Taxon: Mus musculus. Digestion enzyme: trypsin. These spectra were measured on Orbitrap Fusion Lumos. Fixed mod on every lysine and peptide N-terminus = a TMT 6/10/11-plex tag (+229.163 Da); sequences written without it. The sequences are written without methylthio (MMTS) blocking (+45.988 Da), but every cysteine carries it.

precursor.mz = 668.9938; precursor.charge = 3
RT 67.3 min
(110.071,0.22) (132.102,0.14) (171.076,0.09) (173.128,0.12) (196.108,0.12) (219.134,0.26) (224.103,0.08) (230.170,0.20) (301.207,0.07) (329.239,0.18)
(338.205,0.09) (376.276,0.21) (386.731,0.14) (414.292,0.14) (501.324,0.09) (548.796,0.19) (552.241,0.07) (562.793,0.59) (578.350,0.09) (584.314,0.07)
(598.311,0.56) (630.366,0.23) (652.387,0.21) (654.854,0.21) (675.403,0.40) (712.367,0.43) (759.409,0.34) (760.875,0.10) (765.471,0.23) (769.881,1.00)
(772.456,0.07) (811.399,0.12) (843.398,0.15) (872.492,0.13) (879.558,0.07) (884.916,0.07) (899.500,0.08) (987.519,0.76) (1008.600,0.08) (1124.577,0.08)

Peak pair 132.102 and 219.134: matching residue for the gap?
The gap equals 87.032 and corresponds to serine (S), which has a residue mass of 87.032.

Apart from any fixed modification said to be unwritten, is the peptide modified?
Yes, deamidation on N11 and oxidation on M13.

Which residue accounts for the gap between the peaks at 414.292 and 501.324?
It works out to 87.032, which fits serine (S) (residue mass 87.032).

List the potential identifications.
  AISEELDHALN(deam)DM(ox)TSI (confidence 99%)

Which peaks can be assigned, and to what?
m/z 132.10: y1
m/z 219.13: y2
m/z 301.21: b1
m/z 414.29: b2
m/z 501.32: b3
m/z 630.37: b4
m/z 759.41: b5
m/z 872.49: b6
m/z 987.52: b7
m/z 1124.58: b8
m/z 562.79: b8^2+
m/z 598.31: b9^2+
m/z 654.85: b10^2+
m/z 712.37: b11^2+
m/z 769.88: b12^2+
m/z 843.40: b13^2+
m/z 760.88: b12-H2O^2+
m/z 884.92: b14-H2O^2+
m/z 110.07: H immonium
m/z 230.17: intact tag

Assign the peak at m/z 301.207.
The peak at m/z 301.207 is the ion b1, which here means the first residue (A), charge 1+.

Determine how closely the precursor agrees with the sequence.
With a calculated m/z of 668.9926, the error comes to +1.8 ppm.

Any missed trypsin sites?
None.

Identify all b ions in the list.
b1, b2, b3, b4, b5, b6, b7, b8, b9, b10, b11, b12 and b13.